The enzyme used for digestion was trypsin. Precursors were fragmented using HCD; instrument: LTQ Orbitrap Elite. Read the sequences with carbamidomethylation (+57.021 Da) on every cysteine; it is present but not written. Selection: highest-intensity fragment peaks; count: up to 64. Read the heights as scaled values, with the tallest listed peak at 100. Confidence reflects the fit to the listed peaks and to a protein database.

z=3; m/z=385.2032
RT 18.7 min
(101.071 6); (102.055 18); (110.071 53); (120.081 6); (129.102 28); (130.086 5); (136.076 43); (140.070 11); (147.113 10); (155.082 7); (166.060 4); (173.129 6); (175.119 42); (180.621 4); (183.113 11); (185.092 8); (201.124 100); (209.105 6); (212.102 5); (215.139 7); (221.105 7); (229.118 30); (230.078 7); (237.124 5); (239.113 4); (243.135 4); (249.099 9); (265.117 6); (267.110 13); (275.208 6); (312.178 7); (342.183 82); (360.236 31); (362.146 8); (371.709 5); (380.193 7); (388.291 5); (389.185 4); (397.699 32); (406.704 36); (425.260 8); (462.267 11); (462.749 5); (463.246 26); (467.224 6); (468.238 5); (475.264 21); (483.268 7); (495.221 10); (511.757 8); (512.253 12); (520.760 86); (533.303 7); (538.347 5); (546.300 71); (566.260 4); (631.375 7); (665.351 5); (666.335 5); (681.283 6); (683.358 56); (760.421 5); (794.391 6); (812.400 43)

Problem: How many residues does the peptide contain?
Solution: A total of 10 residues.

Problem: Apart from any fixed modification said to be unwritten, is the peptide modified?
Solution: Nope.

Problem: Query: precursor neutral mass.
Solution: Result 1152.588 Da; calc: (m/z − 1.00728) × 3.

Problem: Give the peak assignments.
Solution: y1 +R 175.119, y3 +GK 360.236, y3++ 180.621, y4 +D 475.264, y5 +A 546.300, y6 +H 683.358, y6++ 342.183, y7 +E 812.400, y7++ 406.704, y8++ +I 463.246, y9++ +D 520.760, b2 +LD 229.118, y6-H2O 665.351, y6-NH3 666.335, y7-H2O 794.391, y7-H2O++ 397.699, y9-H2O++ 511.757, a2 201.124, internal HA 209.105, internal IE-CO 215.139, internal EH-CO 239.113, internal IE 243.135, internal EH-H2O 249.099, internal EH 267.110, internal IEH 380.193, internal DIEH 495.221, imm. E 102.055, imm. H 110.071

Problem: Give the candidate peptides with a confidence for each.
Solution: LDIEHADGKR
Conf.: firm, 99%

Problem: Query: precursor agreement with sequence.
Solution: Theoretical m/z 385.2035; mass error -0.8 ppm.

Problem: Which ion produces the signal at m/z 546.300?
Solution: m/z 546.300 is due to y5, that is, the last 5 residues (ADGKR), charge 1+.